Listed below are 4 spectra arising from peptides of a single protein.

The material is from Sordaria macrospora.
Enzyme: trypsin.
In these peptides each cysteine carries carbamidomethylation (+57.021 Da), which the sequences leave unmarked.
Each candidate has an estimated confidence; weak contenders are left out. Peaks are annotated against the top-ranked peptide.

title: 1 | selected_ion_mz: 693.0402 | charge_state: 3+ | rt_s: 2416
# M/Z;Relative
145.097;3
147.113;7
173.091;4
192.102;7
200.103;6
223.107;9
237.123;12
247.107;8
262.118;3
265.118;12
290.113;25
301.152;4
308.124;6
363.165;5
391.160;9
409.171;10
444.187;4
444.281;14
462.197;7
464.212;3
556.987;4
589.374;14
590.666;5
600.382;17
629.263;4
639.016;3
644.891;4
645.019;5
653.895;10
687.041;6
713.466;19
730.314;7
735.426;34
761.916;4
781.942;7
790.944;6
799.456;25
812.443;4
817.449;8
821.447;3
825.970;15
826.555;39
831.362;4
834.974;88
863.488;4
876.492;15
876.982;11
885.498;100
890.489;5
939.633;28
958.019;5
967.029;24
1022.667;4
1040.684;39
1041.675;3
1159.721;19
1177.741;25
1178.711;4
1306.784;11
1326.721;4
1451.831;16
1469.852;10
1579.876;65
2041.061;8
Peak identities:
- 147.113: y1 +K
- 444.281: y4 +PTV
- 600.382: y5 +R
- 713.466: y6 +L
- 826.555: y7 +L
- 939.633: y8 +I
- 1040.684: y9 +T
- 1177.741: y10 +H
- 589.374: y10^2
- 1306.784: y11 +E
- 653.895: y11^2
- 1469.852: y12 +Y
- 735.426: y12^2
- 799.456: y13^2 +Q
- 834.974: y14^2 +A
- 885.498: y15^2 +T
- 590.666: y15^3
- 967.029: y16^2 +Y
- 645.019: y16^3
- 308.124: b3 +GSY
- 409.171: b4 +T
- 1022.667: y9-H2O
- 1159.721: y10-H2O
- 644.891: y11-H2O^2
- 1451.831: y12-H2O
- 790.944: y13-NH3^2
- 825.970: y14-H2O^2
- 876.492: y15-H2O^2
- 876.982: y15-NH3^2
- 958.019: y16-H2O^2
- 290.113: b3-H2O
- 391.160: b4-H2O
- 462.197: b5-H2O
- 687.041: parent-H2O^3
- 145.097: internal-TA-CO
- 173.091: internal-TA
- 200.103: internal-AQ
- 237.123: internal-YT-CO
- 247.107: internal-YT-H2O
- 265.118: internal-YT
- 301.152: internal-TAQ
- 363.165: internal-AQY
- 464.212: internal-YTAQ
ID: GSYTAQYEHTILLRPTVK
Match confidence: 99%

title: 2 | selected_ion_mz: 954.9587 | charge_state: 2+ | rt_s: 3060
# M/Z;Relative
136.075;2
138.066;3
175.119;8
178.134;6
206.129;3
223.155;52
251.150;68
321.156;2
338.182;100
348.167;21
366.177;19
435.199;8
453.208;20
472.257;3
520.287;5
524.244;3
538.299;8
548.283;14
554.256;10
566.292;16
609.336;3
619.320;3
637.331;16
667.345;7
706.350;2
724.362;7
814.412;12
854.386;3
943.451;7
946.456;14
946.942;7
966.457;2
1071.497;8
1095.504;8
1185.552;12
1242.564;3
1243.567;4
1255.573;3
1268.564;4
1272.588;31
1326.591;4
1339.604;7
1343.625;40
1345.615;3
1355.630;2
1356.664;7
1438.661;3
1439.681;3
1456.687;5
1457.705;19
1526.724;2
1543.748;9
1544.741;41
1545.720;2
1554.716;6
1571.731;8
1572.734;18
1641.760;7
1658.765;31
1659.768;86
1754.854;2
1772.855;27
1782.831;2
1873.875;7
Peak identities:
- 175.119: y1 +R
- 338.182: y2 +Y
- 554.256: y4 +TD
- 667.345: y5 +L
- 814.412: y6 +F
- 943.451: y7 +E
- 1185.552: y9 +NQ
- 1272.588: y10 +S
- 1343.625: y11 +A
- 1543.748: y13 +SL
- 1658.765: y14 +D
- 251.150: b2 +HL
- 366.177: b3 +D
- 453.208: b4 +S
- 566.292: b5 +L
- 637.331: b6 +A
- 724.362: b7 +S
- 966.457: b9 +NQ
- 1095.504: b10 +E
- 1242.564: b11 +F
- 1571.731: b14 +LTD
- 321.156: y2-NH3
- 1326.591: y11-NH3
- 1526.724: y13-NH3
- 348.167: b3-H2O
- 435.199: b4-H2O
- 548.283: b5-H2O
- 619.320: b6-H2O
- 706.350: b7-H2O
- 1439.681: b13-NH3
- 1554.716: b14-NH3
- 223.155: a2
- 538.299: a5
- 609.336: a6
- 136.075: Imm-Y
- 1243.567: b11 13C
ID: HLDSLASNQEFLTDYR
Match confidence: 99%
Probable second peptide in the scan: ATIWVAGIEDGDYKDEK [z=2] - b4 472.257, y7 854.386, y11 1268.564, y12 1339.604, y13 1438.661

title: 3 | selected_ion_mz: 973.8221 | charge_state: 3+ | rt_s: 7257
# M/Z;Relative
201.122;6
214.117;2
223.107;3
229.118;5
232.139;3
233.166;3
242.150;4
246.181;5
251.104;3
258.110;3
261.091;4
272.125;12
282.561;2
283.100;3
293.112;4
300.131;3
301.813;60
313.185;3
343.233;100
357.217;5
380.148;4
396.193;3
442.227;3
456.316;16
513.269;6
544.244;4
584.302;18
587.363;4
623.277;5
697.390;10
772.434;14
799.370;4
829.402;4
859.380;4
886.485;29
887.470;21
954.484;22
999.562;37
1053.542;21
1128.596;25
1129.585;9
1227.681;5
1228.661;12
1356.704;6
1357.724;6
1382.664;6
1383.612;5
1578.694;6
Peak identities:
- 246.181: y2 +VK
- 343.233: y3 +P
- 456.316: y4 +L
- 587.363: y5 +M
- 772.434: y7 +GQ
- 886.485: y8 +N
- 999.562: y9 +I
- 1128.596: y10 +E
- 1227.681: y11 +V
- 1356.704: y12 +E
- 272.125: b3 +VGD
- 442.227: b5 +IG
- 513.269: b6 +A
- 584.302: b7 +A
- 697.390: b8 +I
- 954.484: b10 +QE
- 1053.542: b11 +V
- 1382.664: b14-H2O
- 201.122: internal-DI-CO
- 223.107: internal-SY-CO
- 229.118: internal-DI
- 242.150: internal-IQ
- 251.104: internal-SY
- 258.110: internal-QE
- 261.091: internal-ME
- 293.112: internal-YE
- 300.131: internal-NGQ
- 313.185: internal-AIQ
ID: VGDIGAAIQEVMESYEVEINGQMLPVK
Match confidence: 99%

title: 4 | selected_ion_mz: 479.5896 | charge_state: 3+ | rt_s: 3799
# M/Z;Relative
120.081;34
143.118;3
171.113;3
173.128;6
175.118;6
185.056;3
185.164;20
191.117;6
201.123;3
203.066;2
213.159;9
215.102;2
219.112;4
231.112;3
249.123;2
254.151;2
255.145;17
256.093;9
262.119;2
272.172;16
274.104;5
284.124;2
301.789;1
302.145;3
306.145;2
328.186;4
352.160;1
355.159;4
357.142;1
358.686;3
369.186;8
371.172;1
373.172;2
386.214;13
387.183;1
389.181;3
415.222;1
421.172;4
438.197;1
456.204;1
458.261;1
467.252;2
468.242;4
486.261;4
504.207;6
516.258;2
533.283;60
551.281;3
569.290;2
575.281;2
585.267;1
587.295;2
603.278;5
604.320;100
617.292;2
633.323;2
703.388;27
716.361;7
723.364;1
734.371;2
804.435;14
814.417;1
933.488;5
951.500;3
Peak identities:
- 175.118: y1 +R
- 272.172: y2 +P
- 386.214: y3 +N
- 533.283: y4 +F
- 604.320: y5 +A
- 703.388: y6 +V
- 804.435: y7 +T
- 951.500: y8 +F
- 213.159: b2 +IV
- 328.186: b3 +D
- 415.222: b4 +S
- 633.323: b6 +AF
- 734.371: b7 +T
- 255.145: y2-NH3
- 369.186: y3-NH3
- 516.258: y4-NH3
- 587.295: y5-NH3
- 933.488: y8-H2O
- 467.252: y8-H2O^2
- 468.242: b5-H2O
- 716.361: b7-H2O
- 185.164: a2
- 143.118: internal-VA-CO
- 171.113: internal-VA
- 173.128: internal-TV-CO
- 185.056: internal-DS-H2O
- 191.117: internal-AF-CO
- 201.123: internal-TV
- 203.066: internal-DS
- 215.102: internal-VD
- 219.112: internal-AF
- 231.112: internal-FT-H2O
- 249.123: internal-FT
- 256.093: internal-DSA-H2O
- 262.119: internal-FN
- 274.104: internal-DSA
- 306.145: internal-SAF
- 373.172: internal-VDSA
- 421.172: internal-DSAF
- 120.081: Imm-F
ID: IVDSAFTVAFNPR
Match confidence: 99%

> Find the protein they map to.
Methionine aminopeptidase 2 (SMACR_05580, A0A8S8ZGL3).

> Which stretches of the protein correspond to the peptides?
HLDSLASNQEFLTDYR (109-124), IVDSAFTVAFNPR (220-232), VGDIGAAIQEVMESYEVEINGQMLPVK (257-283), GSYTAQYEHTILLRPTVK (412-429).

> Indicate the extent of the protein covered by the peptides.
They account for 74 of the protein's 438 residues (17%).